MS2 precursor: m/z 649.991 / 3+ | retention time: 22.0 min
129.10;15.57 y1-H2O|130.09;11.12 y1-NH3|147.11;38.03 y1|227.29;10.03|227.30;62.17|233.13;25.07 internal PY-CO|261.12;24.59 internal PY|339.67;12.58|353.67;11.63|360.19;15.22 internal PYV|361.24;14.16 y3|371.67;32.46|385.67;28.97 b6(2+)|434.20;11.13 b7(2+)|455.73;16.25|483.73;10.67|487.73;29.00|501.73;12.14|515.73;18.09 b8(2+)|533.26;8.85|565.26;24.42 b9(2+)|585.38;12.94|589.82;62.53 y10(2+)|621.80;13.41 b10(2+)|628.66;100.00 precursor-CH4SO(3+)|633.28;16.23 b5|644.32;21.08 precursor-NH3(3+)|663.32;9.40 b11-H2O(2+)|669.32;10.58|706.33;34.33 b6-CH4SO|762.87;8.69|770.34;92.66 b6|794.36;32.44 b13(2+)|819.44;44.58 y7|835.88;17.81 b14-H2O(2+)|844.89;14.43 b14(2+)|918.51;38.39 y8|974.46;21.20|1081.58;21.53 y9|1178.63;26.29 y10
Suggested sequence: NM(ox)RSQHPYVLTEDTLK (prob. 99%)
Mods: oxidation on M2; Formula: C83H134N24O28S; Monoisotopic mass: 1946.9520 Da; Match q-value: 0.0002; Source protein: Collagen alpha-3(VI) chain (COL6A3, P12111); Organism: Homo sapiens; Neutral mass: 1946.951 Da; Residues whose order the peaks leave open: N1-Q5, T11-D13

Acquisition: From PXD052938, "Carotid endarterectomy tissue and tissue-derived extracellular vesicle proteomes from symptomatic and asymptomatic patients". The sample under study is from Homo sapiens. Proteins were cut into peptides with trypsin. Acquisition: HCD on Orbitrap Exploris 480.